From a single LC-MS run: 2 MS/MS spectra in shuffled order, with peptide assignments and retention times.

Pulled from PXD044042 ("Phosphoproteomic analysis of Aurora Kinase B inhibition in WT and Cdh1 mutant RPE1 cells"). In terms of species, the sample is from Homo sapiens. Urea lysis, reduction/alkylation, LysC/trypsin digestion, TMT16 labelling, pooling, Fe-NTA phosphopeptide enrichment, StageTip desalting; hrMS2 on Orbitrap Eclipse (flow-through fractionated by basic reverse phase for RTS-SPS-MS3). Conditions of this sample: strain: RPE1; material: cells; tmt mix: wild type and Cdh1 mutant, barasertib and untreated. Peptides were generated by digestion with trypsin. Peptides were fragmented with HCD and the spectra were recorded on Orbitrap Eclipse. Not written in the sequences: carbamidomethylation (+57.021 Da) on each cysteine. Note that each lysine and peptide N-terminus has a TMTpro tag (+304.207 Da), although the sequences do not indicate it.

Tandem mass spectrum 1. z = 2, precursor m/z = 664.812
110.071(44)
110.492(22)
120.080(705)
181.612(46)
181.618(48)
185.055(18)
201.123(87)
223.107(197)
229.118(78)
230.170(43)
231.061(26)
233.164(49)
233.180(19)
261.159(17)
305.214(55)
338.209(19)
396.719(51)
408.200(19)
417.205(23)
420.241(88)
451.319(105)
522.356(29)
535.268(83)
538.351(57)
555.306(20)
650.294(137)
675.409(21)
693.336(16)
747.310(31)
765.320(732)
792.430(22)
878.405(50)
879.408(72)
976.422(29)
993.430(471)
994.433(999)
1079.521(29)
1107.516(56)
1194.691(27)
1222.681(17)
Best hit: DDDDIDLFG (secure)
Marked peaks: {"120.080": "F immonium", "201.123": "int. DI-28", "223.107": "y2", "229.118": "int. DI", "231.061": "int. DD", "233.164": "int. LF-28", "261.159": "int. LF", "305.214": "tag ion", "420.241": "b1", "535.268": "b2", "650.294": "b3", "747.310": "b4-18", "765.320": "b4", "878.405": "b5", "993.430": "b6"}
RT: 68.8 min

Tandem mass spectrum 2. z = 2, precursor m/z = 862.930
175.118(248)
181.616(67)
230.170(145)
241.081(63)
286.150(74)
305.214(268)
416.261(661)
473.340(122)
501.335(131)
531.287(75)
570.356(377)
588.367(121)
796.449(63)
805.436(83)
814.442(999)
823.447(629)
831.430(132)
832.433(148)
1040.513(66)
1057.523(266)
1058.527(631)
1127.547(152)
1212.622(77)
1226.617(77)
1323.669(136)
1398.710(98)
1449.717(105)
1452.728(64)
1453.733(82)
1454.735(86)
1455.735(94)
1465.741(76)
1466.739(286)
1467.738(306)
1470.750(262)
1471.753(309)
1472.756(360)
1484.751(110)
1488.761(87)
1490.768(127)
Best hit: PVS(+79.97)PETQADLQR (secure)
Marked peaks: {"175.118": "y1", "286.150": "y2-17", "305.214": "tag ion", "416.261": "y3", "473.340": "a2", "501.335": "b2", "531.287": "y4", "570.356": "b3-98", "796.449": "b5-98", "831.430": "y7", "1057.523": "y9"}
RT: 25.3 min